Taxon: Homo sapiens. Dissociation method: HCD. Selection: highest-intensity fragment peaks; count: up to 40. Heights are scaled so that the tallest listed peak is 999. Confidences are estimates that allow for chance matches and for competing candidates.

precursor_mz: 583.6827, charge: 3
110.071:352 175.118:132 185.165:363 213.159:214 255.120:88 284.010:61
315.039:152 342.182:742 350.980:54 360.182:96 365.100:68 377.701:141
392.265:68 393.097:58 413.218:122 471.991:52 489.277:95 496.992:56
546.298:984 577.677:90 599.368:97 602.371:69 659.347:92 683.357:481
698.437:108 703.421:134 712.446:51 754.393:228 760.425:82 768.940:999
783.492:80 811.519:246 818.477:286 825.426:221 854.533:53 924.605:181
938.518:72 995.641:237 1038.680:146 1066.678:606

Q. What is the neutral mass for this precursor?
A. The neutral mass is 1748.026 Da, from (m/z − 1.00728) × 3.

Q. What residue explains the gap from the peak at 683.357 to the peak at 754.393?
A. The two peaks differ by 71.036; this matches alanine (A), residue mass 71.037.

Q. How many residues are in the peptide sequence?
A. 16 amino acid residues.

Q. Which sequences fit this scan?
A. KEGKRVLIAAHGNSLR [0.90]

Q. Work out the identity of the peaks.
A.
  546.298 y5+
  342.182 y6++
  1066.678 b10+
  683.357 y6+
  185.165 int VL-CO
  110.071 imm. H
  811.519 b7+
  995.641 b9+
  754.393 y7+
  825.426 y8+
  213.159 int VL
  924.605 b8+
  1038.680 a10+
  377.701 y7++
  175.118 y1+
  413.218 y8++
  698.437 b6+
  599.368 b5+
  489.277 y4+
  577.677 precursor-H2O+++
  938.518 y9+
  602.371 b11++